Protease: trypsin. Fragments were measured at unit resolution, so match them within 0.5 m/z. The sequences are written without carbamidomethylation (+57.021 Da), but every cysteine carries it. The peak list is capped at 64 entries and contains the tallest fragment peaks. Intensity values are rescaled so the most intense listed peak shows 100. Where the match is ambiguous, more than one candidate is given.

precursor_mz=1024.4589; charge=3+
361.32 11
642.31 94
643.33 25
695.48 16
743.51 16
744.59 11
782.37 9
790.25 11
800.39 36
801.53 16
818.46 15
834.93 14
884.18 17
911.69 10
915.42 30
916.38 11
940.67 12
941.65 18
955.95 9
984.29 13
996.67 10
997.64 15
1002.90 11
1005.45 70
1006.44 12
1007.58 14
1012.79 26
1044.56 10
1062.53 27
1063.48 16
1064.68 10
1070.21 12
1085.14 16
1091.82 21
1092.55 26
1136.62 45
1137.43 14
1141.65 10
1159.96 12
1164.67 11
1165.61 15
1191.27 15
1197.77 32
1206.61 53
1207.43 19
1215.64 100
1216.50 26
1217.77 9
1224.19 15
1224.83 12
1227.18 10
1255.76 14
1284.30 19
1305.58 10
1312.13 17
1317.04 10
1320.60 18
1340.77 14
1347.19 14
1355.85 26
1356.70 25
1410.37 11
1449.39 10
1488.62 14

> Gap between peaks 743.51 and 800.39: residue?
For a gap of 56.88, the match is glycine (G), with residue mass 57.02.

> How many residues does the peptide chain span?
Number of residues: 27.

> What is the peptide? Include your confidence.
GFTHYPEDDPMVVFMNEFDGTPLAGER
Match probability: 99%
Alternative assignments: none

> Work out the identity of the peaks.
361.32 [y3], 642.31 [y6], 743.51 [y7], 800.39 [y8], 915.42 [y9], 1062.53 [y10], 1305.58 [y12], 695.48 [b12(2+)], 1488.62 [b13], 818.46 [b14(2+)], 884.18 [b15(2+)], 1136.62 [b19(2+)], 1215.64 [b21(2+)], 1320.60 [b23(2+)], 1449.39 [b26(2+)], 782.37 [y8-H2O], 1206.61 [b21-H2O(2+)], 1347.19 [b24-H2O(2+)], 1005.45 [y18(2+) or b17(2+)], 643.33 [y6 13C], 801.53 [y8 13C], 916.38 [y9 13C], 1063.48 [y10 13C]

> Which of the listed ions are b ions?
b12, b13, b14, b15, b19, b21, b23 and b26.